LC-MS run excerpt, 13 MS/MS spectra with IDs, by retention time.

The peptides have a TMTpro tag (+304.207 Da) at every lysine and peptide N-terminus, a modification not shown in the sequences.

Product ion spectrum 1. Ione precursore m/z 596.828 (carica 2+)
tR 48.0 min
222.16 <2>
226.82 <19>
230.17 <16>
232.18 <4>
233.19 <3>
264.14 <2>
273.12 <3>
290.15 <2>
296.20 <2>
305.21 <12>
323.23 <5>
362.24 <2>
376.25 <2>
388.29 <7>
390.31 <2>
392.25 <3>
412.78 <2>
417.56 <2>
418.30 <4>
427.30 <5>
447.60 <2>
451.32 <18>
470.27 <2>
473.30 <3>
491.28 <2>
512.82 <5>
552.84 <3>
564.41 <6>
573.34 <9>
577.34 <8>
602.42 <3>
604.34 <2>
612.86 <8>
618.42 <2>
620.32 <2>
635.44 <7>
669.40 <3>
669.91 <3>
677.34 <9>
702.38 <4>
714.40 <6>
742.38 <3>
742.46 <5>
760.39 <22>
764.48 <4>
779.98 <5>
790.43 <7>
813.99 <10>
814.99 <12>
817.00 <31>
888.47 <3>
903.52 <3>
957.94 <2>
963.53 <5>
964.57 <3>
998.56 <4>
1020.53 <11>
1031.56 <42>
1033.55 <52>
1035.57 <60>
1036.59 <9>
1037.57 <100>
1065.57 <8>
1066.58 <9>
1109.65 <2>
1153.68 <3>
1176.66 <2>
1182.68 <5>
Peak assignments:
305.21 tag ion
573.34 y5
677.34 b4
790.43 b5
702.38 y6
273.12 y2-NH3
903.52 b6
620.32 b3
362.24 b1
491.28 b2
290.15 y2
Possible identities:
#1 GEEGLLDR (fairly confident, 90%)
Mods: only the fixed ones
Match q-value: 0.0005

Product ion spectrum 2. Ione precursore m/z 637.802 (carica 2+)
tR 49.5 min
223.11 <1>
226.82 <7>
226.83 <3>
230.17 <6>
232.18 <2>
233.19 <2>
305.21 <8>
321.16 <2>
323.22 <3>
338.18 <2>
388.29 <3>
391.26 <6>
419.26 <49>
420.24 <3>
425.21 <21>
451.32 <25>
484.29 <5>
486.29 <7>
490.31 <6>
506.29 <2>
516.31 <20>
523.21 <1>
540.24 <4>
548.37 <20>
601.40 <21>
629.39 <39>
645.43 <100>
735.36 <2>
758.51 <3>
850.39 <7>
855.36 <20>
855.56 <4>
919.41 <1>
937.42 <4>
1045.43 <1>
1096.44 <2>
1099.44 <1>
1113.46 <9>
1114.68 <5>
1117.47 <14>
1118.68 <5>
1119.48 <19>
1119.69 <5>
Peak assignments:
425.21 y3
855.36 y6
305.21 tag ion
850.39 b4
540.24 y4
937.42 b5
420.24 b1
735.36 b3
321.16 y2-NH3
338.18 y2
919.41 b5-H2O
523.21 y4-NH3
Possible identities:
#1 DWEDSYR (fairly confident, 90%)
Mods: only the fixed ones
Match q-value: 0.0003

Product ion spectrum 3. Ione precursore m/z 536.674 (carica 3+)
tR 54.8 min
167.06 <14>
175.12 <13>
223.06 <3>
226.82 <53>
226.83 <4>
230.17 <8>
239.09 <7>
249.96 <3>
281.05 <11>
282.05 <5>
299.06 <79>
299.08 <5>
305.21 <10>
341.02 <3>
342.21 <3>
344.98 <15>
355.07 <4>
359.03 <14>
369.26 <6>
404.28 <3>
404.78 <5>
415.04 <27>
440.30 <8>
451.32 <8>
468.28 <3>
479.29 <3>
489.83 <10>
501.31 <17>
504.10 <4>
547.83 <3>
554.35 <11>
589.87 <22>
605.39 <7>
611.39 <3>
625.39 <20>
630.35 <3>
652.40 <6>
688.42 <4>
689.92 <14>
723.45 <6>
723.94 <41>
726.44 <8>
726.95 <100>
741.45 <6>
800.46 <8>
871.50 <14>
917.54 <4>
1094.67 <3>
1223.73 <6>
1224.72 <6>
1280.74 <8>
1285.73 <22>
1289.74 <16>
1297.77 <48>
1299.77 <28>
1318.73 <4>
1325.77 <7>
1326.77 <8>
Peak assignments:
589.87 b6^2+
625.39 b7^2+
501.31 y5
871.50 y9
175.12 y1
554.35 b5^2+
489.83 b4^2+
305.21 tag ion
800.46 y8
440.30 b3^2+
369.26 b1^2+
404.78 b2^2+
630.35 y6
342.21 y3-NH3
Possible identities:
#1 KAAVEAAIAR (confident, 99%)
Mods: only the fixed ones
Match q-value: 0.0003

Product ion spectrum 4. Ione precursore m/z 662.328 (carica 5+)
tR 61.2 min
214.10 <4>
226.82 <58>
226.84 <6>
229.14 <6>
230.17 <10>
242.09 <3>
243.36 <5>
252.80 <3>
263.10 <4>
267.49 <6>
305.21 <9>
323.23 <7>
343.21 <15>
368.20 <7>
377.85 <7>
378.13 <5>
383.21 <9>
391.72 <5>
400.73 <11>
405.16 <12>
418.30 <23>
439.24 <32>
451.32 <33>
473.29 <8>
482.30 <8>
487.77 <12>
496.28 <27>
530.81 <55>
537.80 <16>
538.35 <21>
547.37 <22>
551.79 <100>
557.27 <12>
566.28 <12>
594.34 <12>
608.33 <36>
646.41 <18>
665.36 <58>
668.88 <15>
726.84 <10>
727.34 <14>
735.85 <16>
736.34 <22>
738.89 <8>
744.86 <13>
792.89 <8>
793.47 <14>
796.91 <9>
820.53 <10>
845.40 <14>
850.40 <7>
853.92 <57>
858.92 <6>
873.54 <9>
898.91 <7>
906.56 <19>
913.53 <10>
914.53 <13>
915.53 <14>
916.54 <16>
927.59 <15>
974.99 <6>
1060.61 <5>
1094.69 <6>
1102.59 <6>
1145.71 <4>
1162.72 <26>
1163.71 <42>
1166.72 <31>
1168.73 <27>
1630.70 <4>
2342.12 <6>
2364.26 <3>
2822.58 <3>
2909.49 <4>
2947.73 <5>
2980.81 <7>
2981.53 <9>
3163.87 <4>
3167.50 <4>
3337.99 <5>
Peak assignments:
551.79 b7^2+
665.36 b9^2+
853.92 b12^2+
608.33 b8^2+
439.24 b5^2+
736.34 y12-NH3^2+
735.85 y12-H2O^2+
343.21 y5^2+
845.40 b12-NH3^2+
744.86 y12^2+
557.27 y9-H2O^2+
487.77 b6^2+
566.28 y9^2+
400.73 y6^2+
305.21 tag ion
792.89 y13-NH3^2+
738.89 b10^2+
850.40 y14-NH3^2+
377.85 y9^3+
267.49 y6^3+
858.92 y14^2+
229.14 y5^3+
974.99 b14^2+
1102.59 b7
391.72 y6-H2O^2+
378.13 FDD internal
Possible identities:
#1 TERGEPQINFDDIELDDTDDRRPTR (confident, 99%)
Mods: only the fixed ones
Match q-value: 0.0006

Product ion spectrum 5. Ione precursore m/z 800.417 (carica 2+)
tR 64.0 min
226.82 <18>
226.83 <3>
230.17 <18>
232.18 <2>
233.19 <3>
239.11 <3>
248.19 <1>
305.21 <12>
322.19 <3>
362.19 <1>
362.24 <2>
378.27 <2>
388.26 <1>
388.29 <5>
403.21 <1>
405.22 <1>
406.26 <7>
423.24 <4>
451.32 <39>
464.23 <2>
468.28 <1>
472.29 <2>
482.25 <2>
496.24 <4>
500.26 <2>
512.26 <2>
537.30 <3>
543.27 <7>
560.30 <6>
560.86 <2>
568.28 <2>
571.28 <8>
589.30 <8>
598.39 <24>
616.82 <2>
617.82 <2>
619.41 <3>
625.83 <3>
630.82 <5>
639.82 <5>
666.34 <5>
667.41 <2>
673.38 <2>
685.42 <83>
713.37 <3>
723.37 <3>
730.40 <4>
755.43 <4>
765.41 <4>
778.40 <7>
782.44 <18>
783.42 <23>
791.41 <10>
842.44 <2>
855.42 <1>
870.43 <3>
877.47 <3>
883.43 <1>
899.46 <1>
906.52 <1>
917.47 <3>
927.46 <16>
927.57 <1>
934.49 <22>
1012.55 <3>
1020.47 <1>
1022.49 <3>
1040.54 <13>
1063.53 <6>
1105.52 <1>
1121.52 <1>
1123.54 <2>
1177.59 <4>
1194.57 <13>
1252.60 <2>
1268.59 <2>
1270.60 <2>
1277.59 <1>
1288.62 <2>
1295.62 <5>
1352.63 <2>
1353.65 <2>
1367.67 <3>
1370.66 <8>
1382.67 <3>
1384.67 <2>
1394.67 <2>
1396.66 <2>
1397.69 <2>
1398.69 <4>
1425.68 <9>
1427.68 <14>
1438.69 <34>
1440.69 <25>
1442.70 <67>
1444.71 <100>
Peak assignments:
934.49 y8
927.46 b6
1040.54 b7
1194.57 y10
305.21 tag ion
791.41 precursor-H2O^2+
589.30 b8^2+
406.26 b1
543.27 y4-NH3
560.30 y4
1063.53 y9
666.34 b3
630.82 b9-H2O^2+
639.82 b9^2+
423.24 y3
1177.59 b8
730.40 y6
723.37 b4
713.37 b10^2+
322.19 y2
1012.55 a7
877.47 y7
870.43 b5
917.47 y8-NH3
537.30 b2
378.27 a1
673.38 y5
842.44 a5
405.22 y3-H2O
899.46 a6
Possible identities:
#1 TMEGFGIHTFR (confident, 99%)
Mods: only the fixed ones
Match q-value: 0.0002

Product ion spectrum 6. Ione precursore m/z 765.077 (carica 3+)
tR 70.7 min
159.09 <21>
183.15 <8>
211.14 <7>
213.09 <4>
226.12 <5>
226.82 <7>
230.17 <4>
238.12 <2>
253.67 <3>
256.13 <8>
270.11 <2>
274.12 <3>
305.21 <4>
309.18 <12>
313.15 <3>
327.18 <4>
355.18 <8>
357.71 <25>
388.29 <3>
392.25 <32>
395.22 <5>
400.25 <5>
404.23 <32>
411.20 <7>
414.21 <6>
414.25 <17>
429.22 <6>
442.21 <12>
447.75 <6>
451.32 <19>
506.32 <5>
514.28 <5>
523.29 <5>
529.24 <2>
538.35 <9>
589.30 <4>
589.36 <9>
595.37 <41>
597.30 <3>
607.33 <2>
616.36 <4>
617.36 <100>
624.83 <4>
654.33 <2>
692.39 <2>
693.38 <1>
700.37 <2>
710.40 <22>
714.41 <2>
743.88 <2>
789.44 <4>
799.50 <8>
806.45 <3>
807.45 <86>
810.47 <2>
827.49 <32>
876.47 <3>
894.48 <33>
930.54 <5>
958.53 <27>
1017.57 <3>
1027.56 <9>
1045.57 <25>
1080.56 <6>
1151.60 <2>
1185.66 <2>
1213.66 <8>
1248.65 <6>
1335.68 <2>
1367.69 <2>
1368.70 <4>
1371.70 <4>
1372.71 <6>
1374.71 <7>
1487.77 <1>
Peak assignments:
617.36 b3
807.45 y5
595.37 y3
894.48 y6
827.49 b5
392.25 b1
404.23 y5^2+
958.53 b6
1045.57 b7
710.40 y4
159.09 W immonium
451.32 y1
442.21 SPAW internal
1027.56 b7-H2O
589.36 a3
538.35 y2
799.50 a5
183.15 PL-CO internal
1213.66 b9
256.13 SPA internal
355.18 PAW internal
211.14 PL internal
447.75 y6^2+
429.22 PLMS internal
1248.65 y9
1080.56 y7
930.54 a6
226.12 PQ internal
395.22 y5-H2O^2+
213.09 PD internal
789.44 y5-H2O
305.21 tag ion
624.83 y9^2+
1017.57 a7
876.47 y6-H2O
274.12 WS internal
597.30 PLMSPA internal
692.39 y4-H2O
270.11 PDG internal
1151.60 y8
714.41 b4
238.12 SPA-H2O internal
654.33 PQPLMS internal
1185.66 a9
810.47 b5-NH3
1335.68 y10
Possible identities:
#1 SPQPLMSPAWSPDGSK (confident, 99%)
Mods: only the fixed ones
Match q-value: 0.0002

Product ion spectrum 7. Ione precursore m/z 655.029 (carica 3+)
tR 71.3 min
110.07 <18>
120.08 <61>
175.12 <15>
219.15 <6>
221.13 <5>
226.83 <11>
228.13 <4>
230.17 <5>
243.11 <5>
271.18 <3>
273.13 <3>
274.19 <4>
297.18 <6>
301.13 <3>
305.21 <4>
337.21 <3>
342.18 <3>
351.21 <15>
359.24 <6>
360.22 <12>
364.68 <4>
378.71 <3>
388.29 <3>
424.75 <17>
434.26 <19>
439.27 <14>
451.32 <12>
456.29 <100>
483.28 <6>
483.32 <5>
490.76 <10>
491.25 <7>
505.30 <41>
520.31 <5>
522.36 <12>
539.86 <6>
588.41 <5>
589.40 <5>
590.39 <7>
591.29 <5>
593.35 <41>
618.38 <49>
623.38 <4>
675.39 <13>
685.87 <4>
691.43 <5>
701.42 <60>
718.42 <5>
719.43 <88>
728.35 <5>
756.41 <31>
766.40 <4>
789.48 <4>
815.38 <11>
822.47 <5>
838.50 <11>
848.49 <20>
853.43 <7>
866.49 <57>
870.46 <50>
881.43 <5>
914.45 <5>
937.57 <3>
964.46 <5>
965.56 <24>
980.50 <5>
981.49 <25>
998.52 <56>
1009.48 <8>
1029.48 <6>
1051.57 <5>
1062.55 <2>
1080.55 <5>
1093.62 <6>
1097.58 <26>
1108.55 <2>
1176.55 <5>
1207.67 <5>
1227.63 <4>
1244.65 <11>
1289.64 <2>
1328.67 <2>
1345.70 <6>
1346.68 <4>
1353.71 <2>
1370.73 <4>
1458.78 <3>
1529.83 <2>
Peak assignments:
456.29 y4
719.43 b4
120.08 F immonium
701.42 b4-H2O
866.49 b5
998.52 y8
870.46 y7
618.38 b3
593.35 y5
505.30 b2
756.41 y6
1097.58 y9
981.49 y8-NH3
965.56 b6
848.49 b5-H2O
434.26 b1
110.07 H immonium
175.12 y1
439.27 y4-NH3
1244.65 y10
838.50 a5
853.43 y7-NH3
491.25 y8-NH3^2+
590.39 a3
1345.70 y11
297.18 y5^2+
359.24 y3
1093.62 b7
1207.67 b8
1080.55 y9-NH3
243.11 QN internal
691.43 a4
1370.73 b9
228.13 VQ internal
305.21 tag ion
1227.63 y10-NH3
937.57 a6
273.13 YH-CO internal
342.18 VQN internal
301.13 YH internal
1458.78 y12
271.18 y2-NH3
378.71 y6^2+
1529.83 y13
1328.67 y11-NH3
1353.71 b9-NH3
Possible identities:
#1 EALTFVQNYHPALR (confident, 99%)
Mods: only the fixed ones
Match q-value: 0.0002
Another precursor seems to contribute: TNVGLFDVSHMGEVR [z=3] - y2 274.19, b2 520.31, y5 591.29, y6 728.35, b5 789.48, y7 815.38, y8 914.45, y9 1029.48, b7 1051.57, y10 1176.55, y11 1289.64

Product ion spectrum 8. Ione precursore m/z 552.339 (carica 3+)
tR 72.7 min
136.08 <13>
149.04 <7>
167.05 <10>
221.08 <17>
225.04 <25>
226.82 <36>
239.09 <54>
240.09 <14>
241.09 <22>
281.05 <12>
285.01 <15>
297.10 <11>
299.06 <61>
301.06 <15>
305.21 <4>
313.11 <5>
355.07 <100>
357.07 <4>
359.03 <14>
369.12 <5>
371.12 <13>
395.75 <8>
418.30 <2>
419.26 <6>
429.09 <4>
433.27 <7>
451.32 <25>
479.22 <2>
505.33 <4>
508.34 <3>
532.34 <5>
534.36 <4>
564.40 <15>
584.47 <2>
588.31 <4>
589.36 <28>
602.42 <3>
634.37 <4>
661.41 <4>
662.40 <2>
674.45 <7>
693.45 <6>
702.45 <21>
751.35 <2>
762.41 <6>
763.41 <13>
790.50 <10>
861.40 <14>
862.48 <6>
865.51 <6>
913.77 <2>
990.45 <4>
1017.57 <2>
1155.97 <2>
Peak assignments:
589.36 b3
451.32 y1
702.45 b4
564.40 y2
136.08 Y immonium
790.50 y4
395.75 y4^2+
674.45 a4
865.51 b5
693.45 y3
419.26 b1
532.34 b2
305.21 tag ion
Possible identities:
#1 NIGIYPEIK (confident, 99%)
Mods: only the fixed ones
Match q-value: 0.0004

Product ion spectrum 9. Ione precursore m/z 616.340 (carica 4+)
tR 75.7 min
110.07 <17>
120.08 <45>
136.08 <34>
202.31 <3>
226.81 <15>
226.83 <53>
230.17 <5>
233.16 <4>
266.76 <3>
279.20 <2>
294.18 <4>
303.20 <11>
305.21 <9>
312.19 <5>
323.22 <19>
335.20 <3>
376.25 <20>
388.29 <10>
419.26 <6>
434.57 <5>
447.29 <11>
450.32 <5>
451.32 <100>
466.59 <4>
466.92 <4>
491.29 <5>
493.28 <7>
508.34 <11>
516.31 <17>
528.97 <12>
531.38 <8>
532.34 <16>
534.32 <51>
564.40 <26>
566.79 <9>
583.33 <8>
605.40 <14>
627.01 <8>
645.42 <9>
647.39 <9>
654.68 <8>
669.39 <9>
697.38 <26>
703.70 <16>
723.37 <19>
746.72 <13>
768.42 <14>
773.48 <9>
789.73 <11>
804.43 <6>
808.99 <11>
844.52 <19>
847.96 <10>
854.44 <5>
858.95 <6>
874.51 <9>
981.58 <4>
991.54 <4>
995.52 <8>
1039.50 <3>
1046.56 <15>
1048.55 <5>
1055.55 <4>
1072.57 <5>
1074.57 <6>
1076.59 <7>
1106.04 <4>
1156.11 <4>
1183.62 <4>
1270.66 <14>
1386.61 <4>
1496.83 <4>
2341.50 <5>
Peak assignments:
534.32 b3
136.08 Y immonium
697.38 b4
376.25 b1
516.31 b3-H2O
110.07 H immonium
1046.56 y9
768.42 b5
1270.66 y11
447.29 b2
847.96 y15^2+
305.21 tag ion
874.51 y7
669.39 a4
647.39 y5
858.95 b14^2+
312.19 PTL internal
294.18 PTL-H2O internal
1183.62 y10
1496.83 y13
Possible identities:
#1 AASYAPTLISHGDQVLPYVR (confident, 99%)
Mods: only the fixed ones
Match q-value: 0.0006

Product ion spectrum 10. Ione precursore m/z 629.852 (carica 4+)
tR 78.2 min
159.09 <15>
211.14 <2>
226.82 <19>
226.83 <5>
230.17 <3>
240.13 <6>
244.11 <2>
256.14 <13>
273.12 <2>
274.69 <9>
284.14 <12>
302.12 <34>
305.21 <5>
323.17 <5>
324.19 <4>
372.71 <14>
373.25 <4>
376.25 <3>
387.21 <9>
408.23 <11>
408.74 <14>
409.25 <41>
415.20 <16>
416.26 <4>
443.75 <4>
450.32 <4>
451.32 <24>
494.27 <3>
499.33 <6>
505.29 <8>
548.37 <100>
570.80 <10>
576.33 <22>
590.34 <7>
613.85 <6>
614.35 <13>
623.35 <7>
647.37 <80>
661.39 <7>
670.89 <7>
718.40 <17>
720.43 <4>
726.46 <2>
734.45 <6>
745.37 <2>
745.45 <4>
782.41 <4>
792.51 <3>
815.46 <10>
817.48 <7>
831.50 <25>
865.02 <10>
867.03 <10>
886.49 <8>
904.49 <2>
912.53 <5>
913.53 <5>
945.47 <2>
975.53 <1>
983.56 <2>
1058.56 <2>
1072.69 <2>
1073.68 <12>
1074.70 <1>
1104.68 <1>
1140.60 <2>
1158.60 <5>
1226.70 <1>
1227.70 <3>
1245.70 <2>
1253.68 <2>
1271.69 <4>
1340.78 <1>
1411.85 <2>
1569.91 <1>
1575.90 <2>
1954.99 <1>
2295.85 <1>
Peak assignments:
548.37 y2
647.37 b4
302.12 PGM[+15.9949] internal
831.50 y4
451.32 y1
576.33 b3
415.20 IPGM[+15.9949] internal
159.09 W immonium
256.14 PW-CO internal
284.14 PW internal
815.46 b6
274.69 y2^2+
886.49 b7
505.29 b2
623.35 y8^2+
240.13 AAP internal
734.45 y3
613.85 precursor-CH4SO^4+
1158.60 b11
305.21 tag ion
416.26 y4^2+
1271.69 b12
376.25 b1
494.27 LPWP internal
1253.68 b12-H2O
273.12 TGGG internal
211.14 IP internal
1140.60 b11-H2O
1245.70 y8
Possible identities:
#1 AEAAPAATGGGIPGM[+15.9949]LPWPK (confident, 99%)
Mods: oxidation on M15
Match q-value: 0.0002
Another precursor seems to contribute: RLQDPLAELVK [z=3] - y4 792.51, b4 817.48, y7 1073.68, b8 1227.70, b9 1340.78

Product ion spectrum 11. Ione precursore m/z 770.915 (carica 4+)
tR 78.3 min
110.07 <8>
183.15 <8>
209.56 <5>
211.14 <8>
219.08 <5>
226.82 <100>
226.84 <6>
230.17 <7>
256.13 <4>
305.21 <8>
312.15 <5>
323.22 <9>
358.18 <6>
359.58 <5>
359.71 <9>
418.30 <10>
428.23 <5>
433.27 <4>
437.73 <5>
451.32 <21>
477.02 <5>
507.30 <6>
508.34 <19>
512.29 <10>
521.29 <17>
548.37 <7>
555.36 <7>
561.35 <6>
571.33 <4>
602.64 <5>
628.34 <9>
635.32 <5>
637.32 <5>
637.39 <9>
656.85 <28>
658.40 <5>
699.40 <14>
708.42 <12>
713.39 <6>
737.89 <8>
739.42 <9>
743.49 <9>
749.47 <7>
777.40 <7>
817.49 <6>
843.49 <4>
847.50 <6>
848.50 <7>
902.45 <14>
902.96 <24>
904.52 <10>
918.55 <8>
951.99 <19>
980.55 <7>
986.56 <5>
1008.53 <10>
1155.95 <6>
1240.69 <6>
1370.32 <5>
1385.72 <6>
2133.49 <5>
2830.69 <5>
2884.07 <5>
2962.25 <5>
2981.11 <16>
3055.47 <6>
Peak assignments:
902.96 b12^2+ isotope
451.32 y1
951.99 b13^2+
508.34 y2
902.45 b12^2+
708.42 y4
418.30 b1
1008.53 b14^2+
359.71 b3^2+
637.39 y3
305.21 tag ion
737.89 b9^2+
110.07 H immonium
555.36 b2
980.55 b5
1240.69 b7
817.49 b4
358.18 PYP internal
428.23 y5^2+
Possible identities:
#1 LHYVYPYPHVDDVIPLM[+15.9949]AEGK (confident, 99%)
Mods: oxidation on M17
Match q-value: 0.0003

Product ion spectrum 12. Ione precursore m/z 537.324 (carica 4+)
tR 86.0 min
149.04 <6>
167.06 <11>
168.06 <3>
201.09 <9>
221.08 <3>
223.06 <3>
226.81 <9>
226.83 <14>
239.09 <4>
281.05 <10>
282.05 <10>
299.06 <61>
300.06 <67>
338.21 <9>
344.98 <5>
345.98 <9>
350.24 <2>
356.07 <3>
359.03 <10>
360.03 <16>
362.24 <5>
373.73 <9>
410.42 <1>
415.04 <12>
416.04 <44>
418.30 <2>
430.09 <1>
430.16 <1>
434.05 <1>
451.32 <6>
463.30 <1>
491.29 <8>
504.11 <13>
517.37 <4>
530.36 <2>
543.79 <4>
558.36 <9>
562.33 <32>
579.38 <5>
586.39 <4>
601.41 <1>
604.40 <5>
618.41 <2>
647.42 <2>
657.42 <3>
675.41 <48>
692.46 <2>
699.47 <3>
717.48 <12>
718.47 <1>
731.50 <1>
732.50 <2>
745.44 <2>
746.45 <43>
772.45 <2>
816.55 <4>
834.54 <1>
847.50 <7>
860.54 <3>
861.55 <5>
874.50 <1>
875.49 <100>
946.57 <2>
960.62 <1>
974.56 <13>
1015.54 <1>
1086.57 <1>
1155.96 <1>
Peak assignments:
558.36 b3
451.32 y1
579.38 y2
362.24 b1
657.42 b4
530.36 a3
745.44 y11^2+
772.45 b5
692.46 y3
1086.57 b8
1015.54 b7
834.54 y5
Possible identities:
#1 GPVVDENALIAALQK (fairly confident, 90%)
Mods: only the fixed ones
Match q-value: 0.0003

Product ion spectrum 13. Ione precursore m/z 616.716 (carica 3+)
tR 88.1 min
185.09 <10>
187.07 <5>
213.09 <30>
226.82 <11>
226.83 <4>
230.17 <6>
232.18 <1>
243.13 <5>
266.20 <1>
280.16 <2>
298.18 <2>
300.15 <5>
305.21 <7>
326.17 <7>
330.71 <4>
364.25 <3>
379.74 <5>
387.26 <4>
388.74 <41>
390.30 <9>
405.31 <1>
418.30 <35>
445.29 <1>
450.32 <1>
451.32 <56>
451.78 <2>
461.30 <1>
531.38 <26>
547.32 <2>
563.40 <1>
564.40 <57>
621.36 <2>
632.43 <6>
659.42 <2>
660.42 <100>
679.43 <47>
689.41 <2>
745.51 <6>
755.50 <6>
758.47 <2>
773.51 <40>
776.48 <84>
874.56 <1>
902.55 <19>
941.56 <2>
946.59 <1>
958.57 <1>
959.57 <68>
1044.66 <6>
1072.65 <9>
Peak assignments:
660.42 b3
776.48 y4
959.57 b6
564.40 y2
451.32 y1
679.43 y3
388.74 y4^2+
773.51 b4
418.30 b1
213.09 PD internal
531.38 b2
902.55 b5
185.09 PD-CO internal
390.30 a1
1072.65 b7
326.17 LPD internal
305.21 tag ion
632.43 a3
755.50 b4-H2O
1044.66 a7
745.51 a4
243.13 LE internal
379.74 y4-H2O^2+
187.07 EG internal
300.15 IEG internal
941.56 b6-H2O
758.47 y4-H2O
946.59 y6
445.29 y5^2+
874.56 a5
Possible identities:
#1 ILEIEGLPDLK (confident, 99%)
Mods: only the fixed ones
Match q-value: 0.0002

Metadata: The protease here was trypsin. Analysis was carried out on Orbitrap Fusion Lumos.